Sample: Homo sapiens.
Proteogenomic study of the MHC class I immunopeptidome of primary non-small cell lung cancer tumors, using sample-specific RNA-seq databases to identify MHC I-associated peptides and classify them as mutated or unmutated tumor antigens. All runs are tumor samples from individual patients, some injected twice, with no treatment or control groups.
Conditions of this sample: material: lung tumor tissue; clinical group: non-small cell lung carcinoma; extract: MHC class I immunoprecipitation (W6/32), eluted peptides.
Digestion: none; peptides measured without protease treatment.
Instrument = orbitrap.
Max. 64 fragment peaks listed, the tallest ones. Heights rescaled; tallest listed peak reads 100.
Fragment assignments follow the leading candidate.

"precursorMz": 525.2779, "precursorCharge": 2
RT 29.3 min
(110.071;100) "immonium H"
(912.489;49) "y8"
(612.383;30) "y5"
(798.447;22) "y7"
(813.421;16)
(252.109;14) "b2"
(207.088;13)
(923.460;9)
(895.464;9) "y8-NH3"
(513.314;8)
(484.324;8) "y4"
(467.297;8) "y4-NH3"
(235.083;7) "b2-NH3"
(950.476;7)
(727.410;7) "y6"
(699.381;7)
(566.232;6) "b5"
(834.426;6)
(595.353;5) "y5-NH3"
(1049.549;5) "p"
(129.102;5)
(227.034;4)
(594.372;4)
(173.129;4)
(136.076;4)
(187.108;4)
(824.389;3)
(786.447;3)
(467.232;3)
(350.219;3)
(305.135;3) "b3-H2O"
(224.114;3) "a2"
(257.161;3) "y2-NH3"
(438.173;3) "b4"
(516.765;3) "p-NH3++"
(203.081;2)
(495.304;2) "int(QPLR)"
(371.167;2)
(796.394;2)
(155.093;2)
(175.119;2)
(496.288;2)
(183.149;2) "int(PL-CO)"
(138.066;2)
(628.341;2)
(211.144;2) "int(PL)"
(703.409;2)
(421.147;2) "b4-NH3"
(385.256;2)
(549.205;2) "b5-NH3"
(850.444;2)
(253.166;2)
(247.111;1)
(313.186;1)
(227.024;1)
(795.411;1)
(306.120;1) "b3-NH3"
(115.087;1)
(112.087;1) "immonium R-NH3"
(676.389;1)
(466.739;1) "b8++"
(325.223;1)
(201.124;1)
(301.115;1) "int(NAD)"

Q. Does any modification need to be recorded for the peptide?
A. No.

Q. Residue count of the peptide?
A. 9 residues long.

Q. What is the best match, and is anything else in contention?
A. {"HNADQPLRV": "99%"}

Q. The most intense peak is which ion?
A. The peak at m/z 110.071 belongs to immonium H, i.e. the immonium ion of histidine.